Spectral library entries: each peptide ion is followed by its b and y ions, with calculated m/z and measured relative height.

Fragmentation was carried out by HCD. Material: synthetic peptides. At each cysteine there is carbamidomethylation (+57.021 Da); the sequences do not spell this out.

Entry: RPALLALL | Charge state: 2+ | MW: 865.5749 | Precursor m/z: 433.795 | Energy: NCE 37
M/Z          I (%)        Ion
622.404      100          b6
551.366      57           b5
132.102      33           y1
438.282      28           b4
245.186      12           y2
735.488      12           b7
325.198      4            b3
254.161      1            b2
311.705      1            b6++
276.187      1            b5++

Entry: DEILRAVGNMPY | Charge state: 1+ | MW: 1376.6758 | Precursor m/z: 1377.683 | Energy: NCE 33
M/Z          I (%)        Ion
1262.656     100          y11
358.161      48           b3
1133.614     45           y10
627.346      43           b5
279.134      35           y2
1099.556     31           b10
968.516      27           b9
245.077      23           b2
471.245      19           b4
698.383      15           b6
907.445      13           y8
797.452      9            b7
1020.530     8            y9
410.174      6            y3
680.307      6            y6
854.473      6            b8
1196.609     5            b11
751.344      5            y7

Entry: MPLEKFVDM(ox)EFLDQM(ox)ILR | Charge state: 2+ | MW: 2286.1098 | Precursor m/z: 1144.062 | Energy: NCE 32
M/Z          I (%)        Ion
471.227      100          b4
676.381      83           y5
599.322      81           b5
845.459      75           b7
746.391      73           b6
960.486      70           b8
342.185      65           b3
175.119      59           y1
1442.665     51           y11
1327.638     43           y10
1051.560     41           y8
791.408      40           y6
1541.734     33           y12
908.952      28           y14++
1180.603     28           y9
904.492      27           y7
1236.564     23           b10
1078.542     22           y17++
288.203      18           y2
229.101      17           b2
1611.743     17           b13
973.474      16           y15++
401.287      13           y3
1816.897     13           y14
1030.016     12           y16++

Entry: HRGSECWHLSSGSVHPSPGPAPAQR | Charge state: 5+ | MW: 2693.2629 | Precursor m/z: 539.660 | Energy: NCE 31
M/Z          I (%)        Ion
685.978      100          b19+++
471.267      79           y4
236.137      31           y4++
374.215      17           y3
634.620      14           b17+++
525.720      12           b8++
742.008      10           b21+++
859.384      9            b15++
582.262      8            b9++
542.305      7            y5
573.259      7            b15+++
397.219      5            y8++
790.855      5            b14++
793.432      5            y8
303.178      4            y2
741.321      4            b13++
320.182      4            y6++
175.119      3            y1
639.357      3            y6
625.778      3            b10++
696.379      3            y7
913.373      2            b7
669.294      2            b11++
722.868      2            y15++
417.521      2            b10+++
489.262      2            y10++

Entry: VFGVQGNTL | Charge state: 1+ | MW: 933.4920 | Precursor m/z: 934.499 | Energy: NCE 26
M/Z          I (%)        Ion
532.273      100          y5
531.293      65           b5
803.405      46           b8
403.234      38           b4
702.357      38           b7
304.166      36           b3
688.362      32           y7
588.314      21           b6
247.144      14           b2
835.431      14           y8
631.341      11           y6
404.214      4            y4
347.193      3            y3
233.150      3            y2

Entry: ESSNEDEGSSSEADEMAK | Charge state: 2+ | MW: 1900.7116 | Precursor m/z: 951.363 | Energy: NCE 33
M/Z          I (%)        Ion
1111.457     100          y11
967.404      55           y9
1355.527     50           y13
1240.500     37           y12
880.372      37           y8
1054.436     35           y10
664.297      34           y6
478.233      25           y4
593.260      23           y5
218.150      22           y2
349.190      19           y3
793.340      15           y7
147.113      14           y1
547.199      13           b5
418.157      10           b4
217.082      9            b2
1484.569     8            y14
662.226      7            b6
791.269      2            b7

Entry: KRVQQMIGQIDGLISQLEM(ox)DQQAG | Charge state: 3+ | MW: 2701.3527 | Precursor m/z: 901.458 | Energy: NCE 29
M/Z          I (%)        Ion
734.409      100          b13++
790.951      84           b14++
955.038      58           b17++
535.300      50           b9++
1019.559     49           b18++
649.356      48           b11++
898.496      47           b16++
591.842      46           b10++
884.513      32           b7
677.867      31           b12++
442.760      28           b7++
1150.590     25           b20++
834.467      23           b15++
1214.620     23           b21++
771.429      20           b6
1093.077     20           b19++
275.135      18           y3
1069.594     18           b9
941.535      17           b8
147.076      17           y2
386.218      15           b6++
640.389      13           b5
512.330      12           b4
1278.649     10           b22++
1297.704     10           b11
1122.473     7            y10
403.194      7            y4
285.203      5            b2
471.271      4            b8++
320.698      4            b5++

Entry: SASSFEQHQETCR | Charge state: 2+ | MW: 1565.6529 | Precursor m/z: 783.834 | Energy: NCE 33
M/Z          I (%)        Ion
830.357      100          y6
704.799      97           y11++
693.298      88           y5
958.416      73           y7
1087.458     63           y8
661.283      49           y10++
565.240      45           y4
617.767      39           y9++
436.197      35           y3
1234.527     31           y9
159.076      31           b2
175.119      26           y1
740.318      22           y12++
874.369      21           b8
1321.559     19           y10
246.108      18           b3
544.233      17           y8++
1131.470     17           b10
609.251      16           b6
335.150      15           y2
1408.591     12           y11
415.682      12           y6++
1002.428     11           b9
566.239      9            b10++
480.209      8            b5